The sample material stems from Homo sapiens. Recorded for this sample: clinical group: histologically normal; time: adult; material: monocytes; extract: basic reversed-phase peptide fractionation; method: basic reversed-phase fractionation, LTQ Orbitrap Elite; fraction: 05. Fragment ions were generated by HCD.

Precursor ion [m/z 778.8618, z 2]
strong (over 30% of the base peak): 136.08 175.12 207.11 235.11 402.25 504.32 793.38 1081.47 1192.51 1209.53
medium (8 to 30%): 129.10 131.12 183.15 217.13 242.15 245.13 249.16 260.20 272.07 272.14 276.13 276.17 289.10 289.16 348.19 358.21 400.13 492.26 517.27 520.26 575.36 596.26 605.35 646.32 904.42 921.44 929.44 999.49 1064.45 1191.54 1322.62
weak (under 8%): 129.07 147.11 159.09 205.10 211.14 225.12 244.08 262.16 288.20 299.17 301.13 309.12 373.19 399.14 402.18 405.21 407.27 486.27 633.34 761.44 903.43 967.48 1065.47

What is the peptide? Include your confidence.
AYIQC(cam)QFEDLNR
Probability correct: 99%

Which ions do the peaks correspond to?
136.08	immonium Y
175.12	y(1)
207.11	a(2)
235.11	b(2)
242.15	internal IQ
272.14	y(2)-NH3
276.13	internal QF
289.10	internal QC(cam)
289.16	y(2)
348.19	b(3)
402.18	internal IQC(cam)
402.25	y(3)
405.21	internal YIQ
517.27	y(4)
596.26	y(9)-H2O^2
646.32	y(5)
793.38	y(6)
903.43	y(7)-H2O
904.42	y(7)-NH3
921.44	y(7)
1064.45	y(8)-NH3
1081.47	y(8)
1192.51	y(9)-NH3
1209.53	y(9)
1322.62	y(10)